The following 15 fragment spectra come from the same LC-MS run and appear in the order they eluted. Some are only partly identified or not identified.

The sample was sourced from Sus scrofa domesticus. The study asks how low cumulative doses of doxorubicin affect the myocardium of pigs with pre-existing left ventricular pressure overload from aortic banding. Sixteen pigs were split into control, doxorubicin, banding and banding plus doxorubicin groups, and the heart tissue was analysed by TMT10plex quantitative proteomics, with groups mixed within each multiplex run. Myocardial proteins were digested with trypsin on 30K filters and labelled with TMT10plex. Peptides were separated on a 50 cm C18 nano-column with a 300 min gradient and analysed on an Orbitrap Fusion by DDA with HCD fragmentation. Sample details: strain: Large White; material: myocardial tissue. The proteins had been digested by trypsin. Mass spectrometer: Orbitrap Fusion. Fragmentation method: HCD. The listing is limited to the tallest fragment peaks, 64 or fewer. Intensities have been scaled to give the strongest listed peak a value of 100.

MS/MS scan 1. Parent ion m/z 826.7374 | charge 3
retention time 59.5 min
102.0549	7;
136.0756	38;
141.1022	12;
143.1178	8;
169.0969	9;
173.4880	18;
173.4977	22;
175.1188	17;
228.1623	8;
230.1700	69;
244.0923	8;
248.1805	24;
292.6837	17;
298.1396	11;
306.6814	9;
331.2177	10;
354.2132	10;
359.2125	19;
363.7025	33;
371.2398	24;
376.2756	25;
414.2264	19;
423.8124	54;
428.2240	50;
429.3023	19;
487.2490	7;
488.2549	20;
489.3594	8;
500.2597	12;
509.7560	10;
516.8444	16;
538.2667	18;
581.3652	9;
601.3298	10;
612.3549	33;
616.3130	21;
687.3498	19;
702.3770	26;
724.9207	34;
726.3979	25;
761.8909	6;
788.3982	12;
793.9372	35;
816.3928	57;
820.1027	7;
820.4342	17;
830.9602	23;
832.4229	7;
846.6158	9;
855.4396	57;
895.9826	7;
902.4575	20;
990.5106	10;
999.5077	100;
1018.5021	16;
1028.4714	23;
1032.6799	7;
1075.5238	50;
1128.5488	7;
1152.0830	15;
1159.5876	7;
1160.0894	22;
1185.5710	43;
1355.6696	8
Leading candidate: [+229.1629]-VM[+57.0215]AENEYGIGEPAETTEPVR (15%); or [+229.1629]-VMAENE[+57.0215]YGIGEPAETTEPVR (10%); or [+229.1629]-VMAE[+57.0215]NEYGIGEPAETTEPVR (10%)
Same sequence; the site is what is uncertain.
Explained peaks, assuming the first: {"imm(E)": 102.0549, "imm(Y)": 136.0756, "y1": 175.1188, "cleaved tag": 230.1700, "int EPA": 298.1396, "y3-NH3": 354.2132, "y3": 371.2398, "y9²⁺": 500.2597, "y5": 601.3298, "y6": 702.3770, "y8": 902.4575, "y9": 999.5077, "y10": 1128.5488, "y11": 1185.5710, "y13": 1355.6696}

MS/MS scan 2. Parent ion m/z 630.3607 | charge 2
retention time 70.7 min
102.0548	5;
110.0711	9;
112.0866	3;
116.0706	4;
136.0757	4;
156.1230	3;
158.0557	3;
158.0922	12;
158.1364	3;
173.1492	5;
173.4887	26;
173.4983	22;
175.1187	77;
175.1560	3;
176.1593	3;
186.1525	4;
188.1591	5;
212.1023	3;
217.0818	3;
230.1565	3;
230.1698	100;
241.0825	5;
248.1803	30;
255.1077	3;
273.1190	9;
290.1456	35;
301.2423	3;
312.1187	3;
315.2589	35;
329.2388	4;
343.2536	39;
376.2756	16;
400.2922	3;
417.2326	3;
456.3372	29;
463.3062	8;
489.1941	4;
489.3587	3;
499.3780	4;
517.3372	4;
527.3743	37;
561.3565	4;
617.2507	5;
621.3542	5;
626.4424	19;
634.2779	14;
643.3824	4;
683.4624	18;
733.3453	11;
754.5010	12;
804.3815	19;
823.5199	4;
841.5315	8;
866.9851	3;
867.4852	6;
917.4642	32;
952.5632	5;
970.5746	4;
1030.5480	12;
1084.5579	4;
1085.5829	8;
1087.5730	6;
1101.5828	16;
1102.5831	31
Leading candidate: [+229.1629]-ILAVGASEDR (99%)
Monoisotopic mass: 1258.7084 Da
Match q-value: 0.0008
Order taken from the database: none
Explained peaks: {"imm(E)": 102.0548, "imm(R-NH3)": 112.0866, "y1-NH3": 158.0922, "y1": 175.1187, "int SE": 217.0818, "cleaved tag": 230.1698, "y2-NH3": 273.1190, "y2": 290.1456, "a1": 315.2589, "b1": 343.2536, "b2": 456.3372, "y4-NH3": 489.1941, "a3": 499.3780, "b3": 527.3743, "y6-NH3": 617.2507, "precursor-H2O²⁺": 621.3542, "b4": 626.4424, "y6": 634.2779, "b5": 683.4624, "y7": 733.3453, "b6": 754.5010, "y8": 804.3815, "b7-H2O": 823.5199, "b7": 841.5315, "y9": 917.4642, "b8-H2O": 952.5632, "b8": 970.5746}

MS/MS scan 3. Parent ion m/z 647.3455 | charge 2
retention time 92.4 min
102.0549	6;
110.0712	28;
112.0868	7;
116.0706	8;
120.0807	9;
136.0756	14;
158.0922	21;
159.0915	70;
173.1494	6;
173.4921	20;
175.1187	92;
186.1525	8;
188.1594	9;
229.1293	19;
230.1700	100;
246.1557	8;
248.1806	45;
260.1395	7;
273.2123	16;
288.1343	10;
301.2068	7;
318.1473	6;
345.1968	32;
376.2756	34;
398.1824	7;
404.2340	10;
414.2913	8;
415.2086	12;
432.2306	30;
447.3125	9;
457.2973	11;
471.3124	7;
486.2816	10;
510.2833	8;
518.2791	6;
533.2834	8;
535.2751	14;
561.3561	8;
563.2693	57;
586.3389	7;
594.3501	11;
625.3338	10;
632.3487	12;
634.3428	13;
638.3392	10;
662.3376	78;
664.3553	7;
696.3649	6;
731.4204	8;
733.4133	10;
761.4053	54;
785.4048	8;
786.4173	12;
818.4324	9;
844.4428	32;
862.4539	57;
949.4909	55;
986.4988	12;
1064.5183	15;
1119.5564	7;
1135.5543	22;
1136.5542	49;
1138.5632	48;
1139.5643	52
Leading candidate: [+229.1629]-DSMVVTWAR (99%)
Monoisotopic mass: 1292.6750 Da
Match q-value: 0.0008
Order taken from the database: none
Explained peaks: {"imm(R-NH3)": 112.0868, "y1-NH3": 158.0922, "imm(W)": 159.0915, "y1": 175.1187, "y2-NH3": 229.1293, "cleaved tag": 230.1700, "y2": 246.1557, "int TW-CO": 260.1395, "int TW": 288.1343, "int SMV": 318.1473, "b1": 345.1968, "a2": 404.2340, "y3-NH3": 415.2086, "b2": 432.2306, "y4": 533.2834, "a3": 535.2751, "b3": 563.2693, "y5": 632.3487, "a4": 634.3428, "precursor-H2O²⁺": 638.3392, "b4": 662.3376, "y6": 731.4204, "a5": 733.4133, "b5": 761.4053, "b6-H2O": 844.4428, "b6": 862.4539, "y8": 949.4909}

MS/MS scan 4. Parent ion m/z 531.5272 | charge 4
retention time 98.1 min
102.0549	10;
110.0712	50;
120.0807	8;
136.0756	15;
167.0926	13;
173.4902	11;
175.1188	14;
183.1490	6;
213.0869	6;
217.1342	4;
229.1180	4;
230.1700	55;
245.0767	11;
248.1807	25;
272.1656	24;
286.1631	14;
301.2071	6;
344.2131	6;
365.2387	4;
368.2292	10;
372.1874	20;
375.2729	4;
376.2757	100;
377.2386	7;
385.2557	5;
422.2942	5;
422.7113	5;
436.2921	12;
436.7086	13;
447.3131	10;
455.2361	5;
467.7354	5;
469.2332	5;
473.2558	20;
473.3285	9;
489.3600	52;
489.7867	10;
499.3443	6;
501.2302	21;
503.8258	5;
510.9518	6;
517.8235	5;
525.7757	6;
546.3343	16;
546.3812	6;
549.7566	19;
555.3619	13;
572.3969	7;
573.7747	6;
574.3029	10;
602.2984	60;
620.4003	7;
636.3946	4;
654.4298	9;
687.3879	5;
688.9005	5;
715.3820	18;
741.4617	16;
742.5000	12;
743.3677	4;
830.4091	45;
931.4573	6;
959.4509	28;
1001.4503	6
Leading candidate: [+229.1629]-FH[+57.0215]GDEEPFHSVGLPIR (75%)
Explained peaks: {"imm(E)": 102.0549, "imm(H)": 110.0712, "imm(F)": 120.0807, "y1": 175.1188, "cleaved tag": 230.1700, "b2²⁺": 286.1631, "y3-NH3": 368.2292, "b4²⁺": 372.1874, "b1": 377.2386, "y3": 385.2557, "b5²⁺": 436.7086, "b6²⁺": 501.2302, "b7²⁺": 549.7566, "y5": 555.3619, "y6": 654.4298, "y7": 741.4617, "b4": 743.3677, "b6": 1001.4503}

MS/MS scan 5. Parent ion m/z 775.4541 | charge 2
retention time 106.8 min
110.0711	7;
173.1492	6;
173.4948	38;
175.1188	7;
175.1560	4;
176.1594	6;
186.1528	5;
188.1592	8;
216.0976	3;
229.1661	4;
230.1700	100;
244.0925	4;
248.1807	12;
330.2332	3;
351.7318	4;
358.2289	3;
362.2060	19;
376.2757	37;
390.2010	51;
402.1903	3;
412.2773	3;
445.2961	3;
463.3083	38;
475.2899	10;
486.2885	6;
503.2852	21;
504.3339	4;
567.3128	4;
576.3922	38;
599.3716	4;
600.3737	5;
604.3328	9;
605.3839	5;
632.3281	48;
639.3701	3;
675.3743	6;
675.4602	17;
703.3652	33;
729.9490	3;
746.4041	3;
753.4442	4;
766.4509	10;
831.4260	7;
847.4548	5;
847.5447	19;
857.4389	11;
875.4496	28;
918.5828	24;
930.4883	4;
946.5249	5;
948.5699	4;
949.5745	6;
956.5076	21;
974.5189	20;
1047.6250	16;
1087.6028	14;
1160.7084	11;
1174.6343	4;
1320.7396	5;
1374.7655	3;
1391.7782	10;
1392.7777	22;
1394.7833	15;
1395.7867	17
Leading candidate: [+229.1629]-C[+57.0215]LEAATVLSK[+229.1629] (99%)
Monoisotopic mass: 1548.8951 Da
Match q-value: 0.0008
Protein match: Pyruvate dehydrogenase E1 component subunit beta (PDHB, A0A8D1B2N4)
Position in protein: 250-259
Order taken from the database: A5-T6
Explained peaks: {"cleaved tag": 230.1700, "a1": 362.2060, "y1": 376.2757, "b1": 390.2010, "y2-H2O": 445.2961, "y2": 463.3083, "a2": 475.2899, "b2": 503.2852, "y3": 576.3922, "a3": 604.3328, "b3": 632.3281, "a4": 675.3743, "y4": 675.4602, "b4": 703.3652, "precursor-H2O²⁺": 766.4509, "a6": 847.4548, "y6": 847.5447, "b6-H2O": 857.4389, "b6": 875.4496, "y7": 918.5828, "a7": 946.5249, "b7-H2O": 956.5076, "b7": 974.5189, "y8": 1047.6250, "b8": 1087.6028, "y9": 1160.7084, "b9": 1174.6343}

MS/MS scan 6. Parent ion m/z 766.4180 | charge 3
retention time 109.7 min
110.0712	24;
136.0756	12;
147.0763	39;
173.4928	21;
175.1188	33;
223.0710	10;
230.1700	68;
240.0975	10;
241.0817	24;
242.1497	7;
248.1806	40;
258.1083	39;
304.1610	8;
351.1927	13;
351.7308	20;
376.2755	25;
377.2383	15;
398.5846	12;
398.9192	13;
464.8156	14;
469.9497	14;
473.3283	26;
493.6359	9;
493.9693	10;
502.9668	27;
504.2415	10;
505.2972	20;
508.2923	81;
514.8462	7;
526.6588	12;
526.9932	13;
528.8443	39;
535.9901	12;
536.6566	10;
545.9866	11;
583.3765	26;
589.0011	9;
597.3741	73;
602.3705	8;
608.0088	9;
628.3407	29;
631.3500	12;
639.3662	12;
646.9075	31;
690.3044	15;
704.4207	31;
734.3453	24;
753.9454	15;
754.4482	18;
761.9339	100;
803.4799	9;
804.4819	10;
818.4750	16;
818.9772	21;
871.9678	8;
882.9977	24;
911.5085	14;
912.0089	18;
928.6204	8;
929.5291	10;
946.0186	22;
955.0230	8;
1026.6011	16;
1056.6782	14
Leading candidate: [+229.1629]-VK[+229.1629]LEQHVDDLEGSLEQ (99%)
Monoisotopic mass: 2296.2316 Da
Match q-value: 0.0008
Order taken from the database: V1-E4, L14-E15
Explained peaks: {"imm(H)": 110.0712, "y1": 147.0763, "cleaved tag": 230.1700, "y2-H2O": 258.1083, "b4²⁺": 464.8156, "b5²⁺": 528.8443, "b6²⁺": 597.3741, "b7²⁺": 646.9075, "b8²⁺": 704.4207, "b9²⁺": 761.9339, "b10²⁺": 818.4750, "b10²⁺ iso1": 818.9772, "b11²⁺": 882.9977, "b12²⁺": 911.5085, "b12²⁺ iso1": 912.0089, "b4": 928.6204, "b13-H2O²⁺": 946.0186, "b13²⁺": 955.0230, "b5": 1056.6782}

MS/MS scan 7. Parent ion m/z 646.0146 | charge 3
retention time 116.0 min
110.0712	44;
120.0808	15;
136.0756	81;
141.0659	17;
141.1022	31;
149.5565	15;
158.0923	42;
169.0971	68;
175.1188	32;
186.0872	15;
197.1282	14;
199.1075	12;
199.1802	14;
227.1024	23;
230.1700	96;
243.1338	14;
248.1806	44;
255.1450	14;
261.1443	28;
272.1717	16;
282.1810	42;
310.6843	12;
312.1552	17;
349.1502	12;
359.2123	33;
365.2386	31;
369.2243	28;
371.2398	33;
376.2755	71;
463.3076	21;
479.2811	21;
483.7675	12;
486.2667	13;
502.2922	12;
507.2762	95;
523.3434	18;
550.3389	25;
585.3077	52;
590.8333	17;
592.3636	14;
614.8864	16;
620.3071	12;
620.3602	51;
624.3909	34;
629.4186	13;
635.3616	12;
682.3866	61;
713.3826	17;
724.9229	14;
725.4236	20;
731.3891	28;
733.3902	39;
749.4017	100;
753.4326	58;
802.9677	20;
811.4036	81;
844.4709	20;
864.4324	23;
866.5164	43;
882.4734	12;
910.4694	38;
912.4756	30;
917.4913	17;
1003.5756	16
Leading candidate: [+229.1629]-EPEPEVITEPVDVPR at M+1 (99%)
Monoisotopic mass: 1934.0200 Da
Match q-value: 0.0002
Order taken from the database: P2-E3, P4-E5, T8-E9, P10-V11
Explained peaks: {"y1-NH3": 158.0923, "y1": 175.1188, "cleaved tag": 230.1700, "y2-NH3": 255.1450, "y2": 272.1717, "int PVD": 312.1552, "b1": 359.2123, "y3": 371.2398, "y4": 486.2667, "b3": 585.3077, "y6": 682.3866, "y13-H2O²⁺": 731.3891, "b5": 811.4036, "a6": 882.4734, "b6": 910.4694, "y8": 912.4756}

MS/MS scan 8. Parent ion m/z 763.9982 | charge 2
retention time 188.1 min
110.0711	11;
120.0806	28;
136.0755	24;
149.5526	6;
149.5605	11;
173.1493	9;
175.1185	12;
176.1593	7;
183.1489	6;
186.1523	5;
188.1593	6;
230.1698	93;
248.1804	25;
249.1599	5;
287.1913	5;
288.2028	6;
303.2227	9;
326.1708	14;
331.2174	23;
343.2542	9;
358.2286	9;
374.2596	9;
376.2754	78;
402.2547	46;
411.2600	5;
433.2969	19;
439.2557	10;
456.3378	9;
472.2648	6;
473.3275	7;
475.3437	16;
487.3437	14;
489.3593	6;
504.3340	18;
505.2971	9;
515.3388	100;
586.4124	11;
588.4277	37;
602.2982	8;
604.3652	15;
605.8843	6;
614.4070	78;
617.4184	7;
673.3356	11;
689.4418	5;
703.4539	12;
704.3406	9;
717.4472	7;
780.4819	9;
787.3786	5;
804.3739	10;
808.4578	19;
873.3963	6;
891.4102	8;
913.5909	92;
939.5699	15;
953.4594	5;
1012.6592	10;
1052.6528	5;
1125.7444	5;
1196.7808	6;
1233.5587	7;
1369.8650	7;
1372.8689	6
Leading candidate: [+229.1629]-TALVPLDLVK[+229.1629] (99%)
Monoisotopic mass: 1525.9849 Da
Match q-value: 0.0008
Order taken from the database: P5-L6
Explained peaks: {"cleaved tag": 230.1698, "a1": 303.2227, "int PLD": 326.1708, "b1": 331.2174, "a2": 374.2596, "y1": 376.2754, "b2": 402.2547, "int PLDL": 439.2557, "y2": 475.3437, "a3": 487.3437, "b3": 515.3388, "a4": 586.4124, "y3": 588.4277, "b4": 614.4070, "y4": 703.4539, "y6": 913.5909, "b7": 939.5699, "y7": 1012.6592, "b8": 1052.6528, "y8": 1125.7444, "y9": 1196.7808}

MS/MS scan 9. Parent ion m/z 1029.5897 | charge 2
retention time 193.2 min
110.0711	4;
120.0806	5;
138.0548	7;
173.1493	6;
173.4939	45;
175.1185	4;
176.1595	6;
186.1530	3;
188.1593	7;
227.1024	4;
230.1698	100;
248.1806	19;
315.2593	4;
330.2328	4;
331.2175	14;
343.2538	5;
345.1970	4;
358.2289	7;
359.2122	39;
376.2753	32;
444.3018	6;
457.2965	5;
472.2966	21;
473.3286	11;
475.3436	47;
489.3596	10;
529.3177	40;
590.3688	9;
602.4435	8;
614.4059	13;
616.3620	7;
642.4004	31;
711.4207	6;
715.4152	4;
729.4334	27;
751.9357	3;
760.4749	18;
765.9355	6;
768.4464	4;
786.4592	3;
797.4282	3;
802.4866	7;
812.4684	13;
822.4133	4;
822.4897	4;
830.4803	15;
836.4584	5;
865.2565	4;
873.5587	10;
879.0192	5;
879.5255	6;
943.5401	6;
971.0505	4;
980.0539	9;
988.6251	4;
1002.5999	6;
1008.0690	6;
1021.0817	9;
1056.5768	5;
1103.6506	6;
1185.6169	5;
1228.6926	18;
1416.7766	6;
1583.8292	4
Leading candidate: [+229.1629]-ELGISTPEELGLDK[+229.1629]V (99%)
Monoisotopic mass: 2057.1662 Da
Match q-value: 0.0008
Protein match: Cytochrome c oxidase subunit 5A, mitochondrial (COX5A, A0A4X1TPC0)
Position in protein: 138-152
Order taken from the database: P7-E8, G11-L12
Explained peaks: {"int PE": 227.1024, "cleaved tag": 230.1698, "a1": 331.2175, "b1": 359.2122, "a2": 444.3018, "b2": 472.2966, "y2": 475.3436, "b3": 529.3177, "y3": 590.3688, "a4": 614.4059, "b4": 642.4004, "b5-H2O": 711.4207, "b5": 729.4334, "y5": 760.4749, "a6": 802.4866, "b6-H2O": 812.4684, "b6": 830.4803, "y6": 873.5587, "b14²⁺": 971.0505, "y7": 1002.5999, "precursor-NH3²⁺": 1021.0817, "b8": 1056.5768, "b9": 1185.6169, "y9": 1228.6926, "y11": 1416.7766, "b13": 1583.8292}

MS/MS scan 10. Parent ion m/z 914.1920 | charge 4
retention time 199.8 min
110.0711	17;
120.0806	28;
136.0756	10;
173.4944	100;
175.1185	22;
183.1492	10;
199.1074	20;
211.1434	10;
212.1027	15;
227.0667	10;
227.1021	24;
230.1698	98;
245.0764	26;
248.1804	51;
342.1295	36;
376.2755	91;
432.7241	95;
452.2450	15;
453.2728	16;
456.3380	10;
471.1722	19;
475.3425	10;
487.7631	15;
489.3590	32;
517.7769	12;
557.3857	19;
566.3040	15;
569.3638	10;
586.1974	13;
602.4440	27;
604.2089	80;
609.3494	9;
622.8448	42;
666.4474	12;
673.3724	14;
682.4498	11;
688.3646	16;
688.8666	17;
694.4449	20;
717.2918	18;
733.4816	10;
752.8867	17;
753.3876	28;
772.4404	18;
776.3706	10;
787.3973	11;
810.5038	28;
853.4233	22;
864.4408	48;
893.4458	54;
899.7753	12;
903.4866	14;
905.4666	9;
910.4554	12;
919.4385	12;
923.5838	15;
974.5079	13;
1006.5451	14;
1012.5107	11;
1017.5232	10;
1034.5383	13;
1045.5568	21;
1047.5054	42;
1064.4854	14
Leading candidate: [+229.1629]-YREAN[+0.9840]GLPLMESNC[+57.0215]FDPNK[+229.1629]IQLPEDED (85%)
Monoisotopic mass: 3652.7431 Da
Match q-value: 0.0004
Protein match: NADH dehydrogenase [ubiquinone] 1 beta subcomplex subunit 11, mitochondrial (NDUFB11, A0A8D0XB90)
Position in protein: 138-164
Order taken from the database: Y1-N5, G6-L7, S12-N13, C14-D16, P17-Q21, P23-D27
Explained peaks: {"imm(F)": 120.0806, "imm(Y)": 136.0756, "cleaved tag": 230.1698, "y2-H2O": 245.0764, "int PED": 342.1295, "b5²⁺": 432.7241, "int PEDE": 471.1722, "b7²⁺": 517.7769, "b8²⁺": 566.3040, "int PNK[+229.1629]": 569.3638, "y5-H2O": 586.1974, "y5": 604.2089, "b9²⁺": 622.8448, "b10²⁺": 688.3646, "b10²⁺ iso1": 688.8666, "y6": 717.2918, "b11²⁺": 752.8867, "b11²⁺ iso1": 753.3876, "b12-H2O²⁺": 787.3973, "int PNK[+229.1629]IQ": 810.5038, "b13²⁺": 853.4233, "b5": 864.4408, "int PNK[+229.1629]IQL": 923.5838, "a7": 1006.5451, "b22³⁺": 1017.5232, "b7": 1034.5383, "b16²⁺": 1064.4854}

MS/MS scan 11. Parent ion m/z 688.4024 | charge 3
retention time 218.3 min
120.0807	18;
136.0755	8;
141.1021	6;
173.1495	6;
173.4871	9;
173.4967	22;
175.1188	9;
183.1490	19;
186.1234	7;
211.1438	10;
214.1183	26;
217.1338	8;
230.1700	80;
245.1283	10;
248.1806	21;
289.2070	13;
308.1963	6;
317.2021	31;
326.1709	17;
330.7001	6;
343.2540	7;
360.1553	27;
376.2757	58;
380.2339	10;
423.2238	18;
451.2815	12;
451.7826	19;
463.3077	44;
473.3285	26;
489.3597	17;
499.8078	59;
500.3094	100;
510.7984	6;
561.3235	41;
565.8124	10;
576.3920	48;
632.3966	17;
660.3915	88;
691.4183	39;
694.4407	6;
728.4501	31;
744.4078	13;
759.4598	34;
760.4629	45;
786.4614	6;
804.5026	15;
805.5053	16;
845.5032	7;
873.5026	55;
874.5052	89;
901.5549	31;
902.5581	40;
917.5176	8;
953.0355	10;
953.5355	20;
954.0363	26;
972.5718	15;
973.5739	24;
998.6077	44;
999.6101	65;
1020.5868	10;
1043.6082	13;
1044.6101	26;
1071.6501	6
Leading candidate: unassigned

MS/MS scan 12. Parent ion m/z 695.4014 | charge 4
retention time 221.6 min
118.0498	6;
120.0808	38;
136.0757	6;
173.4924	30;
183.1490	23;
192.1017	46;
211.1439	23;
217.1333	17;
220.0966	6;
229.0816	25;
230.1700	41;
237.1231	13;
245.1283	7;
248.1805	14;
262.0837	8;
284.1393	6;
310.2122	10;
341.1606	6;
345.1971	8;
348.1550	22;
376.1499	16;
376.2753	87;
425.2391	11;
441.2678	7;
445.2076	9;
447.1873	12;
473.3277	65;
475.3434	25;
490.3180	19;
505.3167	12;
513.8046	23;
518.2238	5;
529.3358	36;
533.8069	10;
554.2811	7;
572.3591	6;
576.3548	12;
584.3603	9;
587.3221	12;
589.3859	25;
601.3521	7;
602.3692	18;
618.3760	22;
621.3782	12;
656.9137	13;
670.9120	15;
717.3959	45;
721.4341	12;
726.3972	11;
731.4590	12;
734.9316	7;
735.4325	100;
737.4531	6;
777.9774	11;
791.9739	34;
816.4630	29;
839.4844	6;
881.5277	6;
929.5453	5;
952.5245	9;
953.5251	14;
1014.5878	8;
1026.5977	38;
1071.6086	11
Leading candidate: [+229.1629]-DIEIK[+229.1629]PSVELPFN[+0.9840]TFNVK[+229.1629] (95%)
Monoisotopic mass: 2777.5824 Da
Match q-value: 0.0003
Order taken from the database: I2-E3, I4-K5, P6-S7, P11-F12, N13-F15
Explained peaks: {"imm(F)": 120.0808, "cleaved tag": 230.1700, "b1": 345.1971, "y1": 376.2753, "y2": 475.3434, "b5²⁺": 529.3358, "y3-NH3": 572.3591, "b3": 587.3221, "y3": 589.3859, "b7²⁺": 621.3782, "b8²⁺": 670.9120, "b9²⁺": 735.4325, "b10²⁺": 791.9739, "y6": 952.5245}

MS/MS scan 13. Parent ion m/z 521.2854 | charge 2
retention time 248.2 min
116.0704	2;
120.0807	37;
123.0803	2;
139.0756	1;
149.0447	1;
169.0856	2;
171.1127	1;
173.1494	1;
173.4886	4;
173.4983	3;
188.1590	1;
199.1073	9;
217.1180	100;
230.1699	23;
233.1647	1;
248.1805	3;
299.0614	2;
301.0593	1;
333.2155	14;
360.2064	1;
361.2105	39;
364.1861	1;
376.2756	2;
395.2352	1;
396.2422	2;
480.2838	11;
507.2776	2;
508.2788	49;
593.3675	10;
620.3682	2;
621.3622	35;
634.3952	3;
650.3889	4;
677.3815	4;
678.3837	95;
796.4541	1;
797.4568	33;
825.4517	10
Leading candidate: [+229.1629]-MFLGFPT (95%)
Monoisotopic mass: 1040.5568 Da
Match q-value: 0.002
Order taken from the database: P6-T7
Explained peaks: {"imm(F)": 120.0807, "int LG": 171.1127, "y2-H2O": 199.1073, "y2": 217.1180, "cleaved tag": 230.1699, "a1": 333.2155, "b1": 361.2105, "y3": 364.1861, "a2": 480.2838, "b2": 508.2788, "a3": 593.3675, "b3": 621.3622, "a4": 650.3889, "b4": 678.3837, "a5": 797.4568, "b5": 825.4517}

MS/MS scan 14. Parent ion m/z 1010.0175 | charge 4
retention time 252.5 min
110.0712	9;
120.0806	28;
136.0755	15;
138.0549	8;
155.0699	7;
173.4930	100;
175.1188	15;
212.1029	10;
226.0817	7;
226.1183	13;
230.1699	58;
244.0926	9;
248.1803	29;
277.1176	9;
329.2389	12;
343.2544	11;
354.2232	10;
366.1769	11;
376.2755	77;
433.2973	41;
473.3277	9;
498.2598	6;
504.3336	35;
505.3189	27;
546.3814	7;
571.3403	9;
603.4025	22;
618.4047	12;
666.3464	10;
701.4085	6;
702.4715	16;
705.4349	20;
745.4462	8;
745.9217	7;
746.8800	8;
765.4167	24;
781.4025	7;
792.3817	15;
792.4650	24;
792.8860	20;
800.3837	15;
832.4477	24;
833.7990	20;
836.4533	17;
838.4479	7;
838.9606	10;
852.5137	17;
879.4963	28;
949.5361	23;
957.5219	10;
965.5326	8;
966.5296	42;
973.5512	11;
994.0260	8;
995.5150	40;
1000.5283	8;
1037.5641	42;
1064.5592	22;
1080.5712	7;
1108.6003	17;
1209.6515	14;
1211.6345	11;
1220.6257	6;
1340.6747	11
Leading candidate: [+229.1629]-NVQFNYPQASVTDVTQNSFPNYFGGSEIVVAGK[+229.1629] at M+1 (85%)
Monoisotopic mass: 4035.0420 Da
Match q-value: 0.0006
Order taken from the database: N1-Q3, F4-N5, P7-Q8, A9-I28
Explained peaks: {"imm(F)": 120.0806, "imm(Y)": 136.0755, "cleaved tag": 230.1699, "y1": 376.2755, "y2": 433.2973, "y3": 504.3336, "b3": 571.3403, "y4": 603.4025, "y5": 702.4715, "b5": 832.4477, "b6": 995.5150, "b8": 1220.6257}

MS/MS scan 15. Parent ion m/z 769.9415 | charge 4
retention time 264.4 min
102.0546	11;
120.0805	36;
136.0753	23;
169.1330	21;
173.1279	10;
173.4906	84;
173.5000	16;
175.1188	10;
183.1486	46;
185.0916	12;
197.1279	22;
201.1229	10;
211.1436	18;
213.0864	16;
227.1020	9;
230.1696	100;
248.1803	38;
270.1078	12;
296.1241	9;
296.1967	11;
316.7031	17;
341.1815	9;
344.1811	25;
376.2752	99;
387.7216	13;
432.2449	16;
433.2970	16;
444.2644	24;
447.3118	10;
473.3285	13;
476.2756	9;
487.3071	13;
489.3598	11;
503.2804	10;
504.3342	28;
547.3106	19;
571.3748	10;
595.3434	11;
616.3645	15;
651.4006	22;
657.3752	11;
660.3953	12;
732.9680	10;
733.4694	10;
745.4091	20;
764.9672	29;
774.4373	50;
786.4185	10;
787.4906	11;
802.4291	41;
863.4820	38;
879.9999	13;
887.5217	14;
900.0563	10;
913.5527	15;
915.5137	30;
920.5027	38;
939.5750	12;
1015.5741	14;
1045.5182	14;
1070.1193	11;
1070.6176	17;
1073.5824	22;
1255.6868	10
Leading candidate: [+229.1629]-VM[+15.9949]AINLAGVGK[+229.1629]PSLPSEPVVALDPID (90%)
Monoisotopic mass: 3075.7296 Da
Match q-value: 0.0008
Order taken from the database: V1-M2, A7-G8, V9-K11, P12-L14, P15-E17, P18-D23, P24-D26
Explained peaks: {"imm(E)": 102.0546, "cleaved tag": 230.1696, "y3": 344.1811, "b2": 476.2756, "b3": 547.3106, "b4": 660.3953, "b11²⁺": 764.9672, "b5": 774.4373, "b6": 887.5217, "b14²⁺": 913.5527, "y9-H2O": 920.5027, "b8": 1015.5741, "b17²⁺": 1070.1193, "b17²⁺ iso1": 1070.6176}